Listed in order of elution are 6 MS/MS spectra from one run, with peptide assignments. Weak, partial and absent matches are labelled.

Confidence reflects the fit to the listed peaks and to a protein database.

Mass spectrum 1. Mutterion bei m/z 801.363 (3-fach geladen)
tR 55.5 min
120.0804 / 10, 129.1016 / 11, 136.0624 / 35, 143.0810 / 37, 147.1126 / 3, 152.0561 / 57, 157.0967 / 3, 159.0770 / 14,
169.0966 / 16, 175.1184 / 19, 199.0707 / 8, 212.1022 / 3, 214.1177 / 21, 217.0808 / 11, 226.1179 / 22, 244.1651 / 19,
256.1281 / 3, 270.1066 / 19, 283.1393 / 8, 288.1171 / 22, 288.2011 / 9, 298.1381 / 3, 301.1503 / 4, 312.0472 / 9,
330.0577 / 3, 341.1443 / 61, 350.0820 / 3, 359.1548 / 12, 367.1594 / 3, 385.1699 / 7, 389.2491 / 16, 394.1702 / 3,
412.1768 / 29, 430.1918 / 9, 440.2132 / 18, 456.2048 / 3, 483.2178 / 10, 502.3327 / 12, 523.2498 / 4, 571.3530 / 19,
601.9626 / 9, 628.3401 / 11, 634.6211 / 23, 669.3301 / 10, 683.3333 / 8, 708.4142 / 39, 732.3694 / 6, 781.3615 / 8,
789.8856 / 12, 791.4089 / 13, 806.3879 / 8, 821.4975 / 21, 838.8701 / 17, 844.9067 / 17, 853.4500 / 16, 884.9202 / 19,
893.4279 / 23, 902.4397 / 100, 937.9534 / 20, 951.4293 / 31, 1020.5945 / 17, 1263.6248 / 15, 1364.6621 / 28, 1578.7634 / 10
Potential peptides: {"AAASEAPQDVTY[Phospho]AQLHS[Phospho]LTLR": 0.90, "AAASEAPQDVT[Phospho]YAQLHS[Phospho]LTLR": 0.05}
The site of the modification is ambiguous.
Theoretical neutral mass: 2401.0716 Da
Cleavages seen: 13 of 20
Precursor neutral mass: 2401.067 Da
Fragment matches, taking the likeliest candidate:
mz,ion
175.1184,y_1
288.2011,y_2
389.2491,y_3
502.3327,y_4
669.3301,y_5
806.3879,y_6
781.3615,y_12++
838.8701,y_13++
951.4293,y_15++
143.0810,b_2
214.1177,b_3
301.1503,b_4
430.1918,b_5
571.3530,y_5-H3PO4
708.4142,y_6-H3PO4
821.4975,y_7-H3PO4
902.4397,y_7-NH3
1020.5945,y_9-H3PO4
1263.6248,y_10-H3PO4
1364.6621,y_11-H3PO4
732.3694,y_12-H3PO4++
1578.7634,y_13-H3PO4
789.8856,y_13-H3PO4++
937.9534,y_16-H3PO4++
283.1393,b_4-H2O
412.1768,b_5-H2O
483.2178,b_6-H2O
159.0770,AS internal
169.0966,AP internal
199.0707,SE-H2O internal
217.0808,SE internal
226.1179,PQ internal
270.1066,ASE-H2O internal
288.1171,ASE internal
298.1381,EAP internal
341.1443,PQD internal
359.1548,AASE internal
385.1699,SEAP internal
440.2132,PQDV internal

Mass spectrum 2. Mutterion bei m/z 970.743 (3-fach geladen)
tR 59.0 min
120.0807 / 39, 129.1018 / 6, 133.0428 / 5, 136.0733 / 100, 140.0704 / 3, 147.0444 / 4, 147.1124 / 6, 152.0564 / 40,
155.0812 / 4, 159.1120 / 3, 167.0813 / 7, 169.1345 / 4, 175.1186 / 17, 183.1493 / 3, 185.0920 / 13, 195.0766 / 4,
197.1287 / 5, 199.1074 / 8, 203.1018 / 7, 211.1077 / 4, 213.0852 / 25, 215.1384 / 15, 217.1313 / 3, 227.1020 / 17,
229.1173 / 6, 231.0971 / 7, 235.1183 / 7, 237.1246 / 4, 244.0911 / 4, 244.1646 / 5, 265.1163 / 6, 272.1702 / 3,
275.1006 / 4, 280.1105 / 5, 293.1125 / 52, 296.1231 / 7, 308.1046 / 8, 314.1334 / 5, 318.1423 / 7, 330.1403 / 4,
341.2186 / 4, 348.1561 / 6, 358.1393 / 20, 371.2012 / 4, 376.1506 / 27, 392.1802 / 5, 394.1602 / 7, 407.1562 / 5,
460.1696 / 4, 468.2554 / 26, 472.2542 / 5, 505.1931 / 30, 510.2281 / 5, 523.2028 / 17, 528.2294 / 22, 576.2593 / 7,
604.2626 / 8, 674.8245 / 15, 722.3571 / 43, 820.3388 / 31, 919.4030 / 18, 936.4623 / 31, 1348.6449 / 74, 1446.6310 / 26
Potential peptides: {"ETYEVEASTFC[Carbamidomethyl]FPESVDVGGAS[Phospho]PHSK": 0.90}
Theoretical neutral mass: 2909.2103 Da
Cleavages seen: 9 of 25
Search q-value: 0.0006
Precursor neutral mass: 2909.207 Da
Fragment matches:
mz,ion
147.1124,y_1
371.2012,y_3
468.2554,y_4
820.3388,y_8
919.4030,y_9
1446.6310,y_14
231.0971,b_2
394.1602,b_3
523.2028,b_4
129.1018,y_1-H2O
722.3571,y_8-H3PO4
1348.6449,y_14-H3PO4
674.8245,y_14-H3PO4++
213.0852,b_2-H2O
376.1506,b_3-H2O
505.1931,b_4-H2O
604.2626,b_5-H2O
203.1018,a_2
199.1074,PE-CO internal
211.1077,EV-H2O internal
227.1020,PE internal
229.1173,EV internal
235.1183,PH internal
237.1246,TY-CO internal
265.1163,TY internal
275.1006,YE-H2O internal
280.1105,FC[Carbamidomethyl]-CO internal
293.1125,YE internal
296.1231,PES-H2O internal
308.1046,FC[Carbamidomethyl] internal
314.1334,PES internal
392.1802,YEV internal
528.2294,PESVD internal
120.0807,immonium F
133.0428,immonium C(cam)
136.0733,immonium Y

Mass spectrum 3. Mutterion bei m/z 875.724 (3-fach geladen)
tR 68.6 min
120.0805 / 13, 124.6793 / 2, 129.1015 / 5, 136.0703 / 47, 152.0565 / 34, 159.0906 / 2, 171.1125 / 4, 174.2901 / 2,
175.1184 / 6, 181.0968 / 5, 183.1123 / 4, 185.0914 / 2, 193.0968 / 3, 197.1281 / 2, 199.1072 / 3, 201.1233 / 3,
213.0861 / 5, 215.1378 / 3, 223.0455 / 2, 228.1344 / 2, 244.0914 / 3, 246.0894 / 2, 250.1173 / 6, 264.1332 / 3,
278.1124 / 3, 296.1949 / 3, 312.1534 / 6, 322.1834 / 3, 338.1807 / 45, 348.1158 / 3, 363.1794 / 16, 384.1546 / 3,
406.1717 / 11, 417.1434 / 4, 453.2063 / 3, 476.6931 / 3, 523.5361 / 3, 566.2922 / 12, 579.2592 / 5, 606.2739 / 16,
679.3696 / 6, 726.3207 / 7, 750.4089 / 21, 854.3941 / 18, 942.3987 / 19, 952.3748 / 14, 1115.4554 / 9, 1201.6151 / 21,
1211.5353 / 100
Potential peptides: {"APSPPTTY[Phospho]GYISVPTASEFTDMGR": 0.40, "APS[Phospho]PPTTYGYISVPTASEFTDMGR": 0.30, "APSPPTT[Phospho]YGYISVPTASEFTDMGR": 0.05, "APSPPT[Phospho]TYGYISVPTASEFTDMGR": 0.05}
The site of the modification is ambiguous.
Precursor neutral mass: 2624.150 Da
Fragment matches, taking the likeliest candidate:
mz,ion
175.1184,y_1
363.1794,y_3
579.2592,y_5
726.3207,y_6
942.3987,y_8
1211.5353,y_11
606.2739,y_11++
952.3748,b_9
1115.4554,b_10
228.1344,a_3
171.1125,PT-CO internal
181.0968,PT-H2O internal
183.1123,IS-H2O internal
185.0914,PS internal
197.1281,VP internal
199.1072,PT internal
201.1233,IS internal
120.0805,immonium F

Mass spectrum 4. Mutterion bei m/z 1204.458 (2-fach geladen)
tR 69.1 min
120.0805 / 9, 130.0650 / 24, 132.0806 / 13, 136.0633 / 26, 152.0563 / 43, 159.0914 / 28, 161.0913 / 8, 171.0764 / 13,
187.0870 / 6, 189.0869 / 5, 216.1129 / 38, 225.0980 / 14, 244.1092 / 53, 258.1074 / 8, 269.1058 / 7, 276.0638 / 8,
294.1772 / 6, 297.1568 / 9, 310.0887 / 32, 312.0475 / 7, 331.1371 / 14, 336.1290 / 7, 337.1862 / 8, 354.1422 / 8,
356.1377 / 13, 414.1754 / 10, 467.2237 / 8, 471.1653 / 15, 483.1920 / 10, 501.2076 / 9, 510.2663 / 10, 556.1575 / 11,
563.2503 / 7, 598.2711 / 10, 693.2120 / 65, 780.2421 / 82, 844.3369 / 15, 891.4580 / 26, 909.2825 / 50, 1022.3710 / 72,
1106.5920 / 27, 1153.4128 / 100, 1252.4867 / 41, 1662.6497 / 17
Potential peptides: {"GWSTSENS[Phospho]LNVMLESHMDC[Carbamidomethyl]M": 0.95}
Theoretical neutral mass: 2406.8990 Da
Cleavages seen: 10 of 19
Precursor neutral mass: 2406.901 Da
Fragment matches:
mz,ion
310.0887,y_2
556.1575,y_4
693.2120,y_5
780.2421,y_6
909.2825,y_7
1022.3710,y_8
1153.4128,y_9
1252.4867,y_10
244.1092,b_2
331.1371,b_3
1662.6497,y_14-H3PO4
414.1754,b_4-H2O
501.2076,b_5-H2O
216.1129,a_2
161.0913,ST-CO internal
171.0764,ST-H2O internal
189.0869,ST internal
225.0980,SH internal
269.1058,HM internal
276.0638,DC[Carbamidomethyl] internal
336.1290,ESH-H2O internal
354.1422,ESH internal
356.1377,SHM internal
467.2237,LESH internal
471.1653,SHMD internal
159.0914,immonium W

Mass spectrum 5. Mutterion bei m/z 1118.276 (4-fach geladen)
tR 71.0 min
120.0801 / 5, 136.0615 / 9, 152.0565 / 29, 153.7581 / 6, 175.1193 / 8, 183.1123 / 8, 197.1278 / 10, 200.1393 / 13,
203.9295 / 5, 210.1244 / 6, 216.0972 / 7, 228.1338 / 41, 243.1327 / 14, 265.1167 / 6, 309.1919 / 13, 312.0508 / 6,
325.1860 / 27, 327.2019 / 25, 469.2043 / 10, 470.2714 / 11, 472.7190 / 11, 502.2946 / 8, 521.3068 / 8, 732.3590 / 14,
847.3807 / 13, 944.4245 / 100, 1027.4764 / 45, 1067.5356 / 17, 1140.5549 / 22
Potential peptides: {"QVVPPFKPNISGEFGLDNFDSQFTNEPVQLT[Phospho]PDDDDIVR": 0.90}
Theoretical neutral mass: 4469.0741 Da
Cleavages seen: 9 of 38
Precursor neutral mass: 4469.075 Da
Fragment matches:
mz,ion
175.1193,y_1
502.2946,y_4
732.3590,y_6
847.3807,y_7
944.4245,y_8
472.7190,y_8++
1027.4764,y_17++
228.1338,b_2
327.2019,b_3
521.3068,b_5
1140.5549,y_10-H3PO4
210.1244,b_2-H2O
309.1919,b_3-H2O
200.1393,a_2
197.1278,VP internal
216.0972,SQ internal
325.1860,PNI internal
120.0801,immonium F

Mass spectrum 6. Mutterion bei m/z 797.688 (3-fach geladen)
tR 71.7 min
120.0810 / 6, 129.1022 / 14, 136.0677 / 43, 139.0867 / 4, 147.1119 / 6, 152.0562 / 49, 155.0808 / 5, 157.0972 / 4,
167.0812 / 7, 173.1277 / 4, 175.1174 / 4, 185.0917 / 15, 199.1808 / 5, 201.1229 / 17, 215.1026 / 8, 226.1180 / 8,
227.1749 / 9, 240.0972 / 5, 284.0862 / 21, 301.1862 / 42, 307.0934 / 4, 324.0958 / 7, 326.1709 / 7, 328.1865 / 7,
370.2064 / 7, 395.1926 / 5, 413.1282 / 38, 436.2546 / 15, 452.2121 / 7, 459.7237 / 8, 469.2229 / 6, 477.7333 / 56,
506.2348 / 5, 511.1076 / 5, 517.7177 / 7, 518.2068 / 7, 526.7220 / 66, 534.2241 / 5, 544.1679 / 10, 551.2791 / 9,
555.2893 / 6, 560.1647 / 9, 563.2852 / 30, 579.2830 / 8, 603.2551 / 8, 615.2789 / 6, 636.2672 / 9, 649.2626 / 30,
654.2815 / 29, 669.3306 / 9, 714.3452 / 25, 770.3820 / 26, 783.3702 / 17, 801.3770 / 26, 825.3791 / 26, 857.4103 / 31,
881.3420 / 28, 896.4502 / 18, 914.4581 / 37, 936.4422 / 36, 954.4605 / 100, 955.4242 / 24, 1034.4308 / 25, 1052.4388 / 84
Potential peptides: {"VGS[Phospho]PLDYSLVDLPSTNGQS[Phospho]PGK": 0.99}
Theoretical neutral mass: 2390.0444 Da
Cleavages seen: 7 of 21
Precursor neutral mass: 2390.042 Da
Fragment matches:
mz,ion
147.1119,y_1
301.1862,y_3
1052.4388,y_10
526.7220,y_10++
157.0972,b_2
324.0958,b_3
534.2241,b_5
649.2626,b_6
370.2064,y_4-H3PO4
555.2893,y_6-H3PO4
669.3306,y_7-H3PO4
770.3820,y_8-H3PO4
857.4103,y_9-H3PO4
954.4605,y_10-H3PO4
1034.4308,y_10-H2O
477.7333,y_10-H3PO4++
517.7177,y_10-H2O++
518.2068,y_10-NH3++
139.0867,b_2-H2O
226.1180,b_3-H3PO4
436.2546,b_5-H3PO4
551.2791,b_6-H3PO4
714.3452,b_7-H3PO4
801.3770,b_8-H3PO4
881.3420,b_8-H2O
914.4581,b_9-H3PO4
129.1022,a_2
506.2348,a_5
155.0808,PG internal
167.0812,PS-H2O internal
173.1277,SL-CO internal
185.0917,PS internal
201.1229,SL internal
215.1026,VD internal
326.1709,PLD internal
328.1865,LVD internal

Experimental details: The sample originates from Homo sapiens. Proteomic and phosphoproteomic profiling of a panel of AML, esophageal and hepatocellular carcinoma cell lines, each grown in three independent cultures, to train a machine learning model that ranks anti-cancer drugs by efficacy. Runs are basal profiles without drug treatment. Conditions of this sample: material: cancer cell line. Digestion of the proteins employed trypsin. Mass spectrometer used: Q Exactive Plus.